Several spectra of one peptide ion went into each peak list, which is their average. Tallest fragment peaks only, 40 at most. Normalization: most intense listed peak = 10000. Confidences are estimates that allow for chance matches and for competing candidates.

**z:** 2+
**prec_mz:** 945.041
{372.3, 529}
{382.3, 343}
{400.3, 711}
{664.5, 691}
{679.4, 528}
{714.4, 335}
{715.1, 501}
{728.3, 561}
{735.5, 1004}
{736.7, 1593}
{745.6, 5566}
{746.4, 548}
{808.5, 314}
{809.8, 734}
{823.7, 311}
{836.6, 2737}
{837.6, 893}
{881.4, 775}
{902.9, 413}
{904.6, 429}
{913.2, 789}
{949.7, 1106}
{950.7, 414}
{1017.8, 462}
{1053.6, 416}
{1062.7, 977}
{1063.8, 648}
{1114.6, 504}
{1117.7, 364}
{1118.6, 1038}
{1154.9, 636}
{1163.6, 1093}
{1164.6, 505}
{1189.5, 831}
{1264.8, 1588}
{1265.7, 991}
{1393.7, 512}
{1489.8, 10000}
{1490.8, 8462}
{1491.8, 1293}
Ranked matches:
- VGSGVPQTTLITAYQLLK: 99%
Modified residues: none
Formula: C86H145N21O26
Calculated monoisotopic mass: 1888.0670 Da
Matched intensity: 79%
Assigned peaks:
1489.8,y13
1490.8,y13 isotope
745.6,y13++
836.6,y7
736.7,y13-H2O++
1264.8,y11
949.7,y8
1163.6,y10
735.5,y6
1265.7,y11 isotope
1062.7,y9
837.6,y7 isotope
400.3,b5
664.5,y5
1063.8,y9 isotope
1154.9,b12
372.3,a5
1164.6,y10 isotope
1053.6,b11
950.7,y8 isotope
382.3,b5-H2O
823.7,y15++

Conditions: Taxon: Schizosaccharomyces pombe. Fragmentation by CID. Low-resolution MS/MS; allow 0.5 m/z on fragment masses.